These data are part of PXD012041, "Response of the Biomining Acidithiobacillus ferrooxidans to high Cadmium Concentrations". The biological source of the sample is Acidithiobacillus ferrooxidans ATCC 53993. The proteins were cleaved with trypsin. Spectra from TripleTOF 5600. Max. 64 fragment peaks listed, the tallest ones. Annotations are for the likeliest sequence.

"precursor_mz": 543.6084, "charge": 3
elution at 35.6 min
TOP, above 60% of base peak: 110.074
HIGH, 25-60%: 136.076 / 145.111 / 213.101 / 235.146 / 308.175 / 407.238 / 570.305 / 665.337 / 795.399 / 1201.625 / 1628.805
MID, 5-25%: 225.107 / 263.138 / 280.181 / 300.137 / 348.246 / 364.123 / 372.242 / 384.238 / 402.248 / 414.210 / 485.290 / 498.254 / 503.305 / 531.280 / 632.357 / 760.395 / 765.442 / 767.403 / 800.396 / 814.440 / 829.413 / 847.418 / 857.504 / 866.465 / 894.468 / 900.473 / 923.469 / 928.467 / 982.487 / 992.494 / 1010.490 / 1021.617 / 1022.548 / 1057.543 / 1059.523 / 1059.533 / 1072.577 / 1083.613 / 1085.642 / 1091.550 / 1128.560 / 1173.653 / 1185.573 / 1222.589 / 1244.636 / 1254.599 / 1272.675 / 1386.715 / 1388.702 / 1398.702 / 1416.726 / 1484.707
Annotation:
m/z 110.074: imm H
m/z 136.076: imm Y
m/z 145.111: intact tag
m/z 213.101: y2
m/z 280.181: a1
m/z 308.175: b1
m/z 407.238: b2
m/z 570.305: b3
m/z 665.337: b9++
m/z 800.396: b5
m/z 829.413: y7
m/z 1059.523: y9
m/z 1072.577: b6
m/z 1201.625: b7
m/z 1222.589: y10
m/z 1272.675: b8
m/z 1398.702: b10-H2O
m/z 1416.726: b10
Sequence: [iTRAQ4plex]-YVYTEK[iTRAQ4plex]EAGSHG
Posterior probability: 99%
Molecular formula: C67[13C]6H109N17[15N]2O23 | Theoretical neutral mass: 1627.8086 Da | Precursor error: -3.2 ppm | Intensity explained: 43% | Cleavages seen: 9 of 11 | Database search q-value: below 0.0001 | Source protein: Pyruvate dehydrogenase E1 component subunit alpha (pdhA, B7JAH9)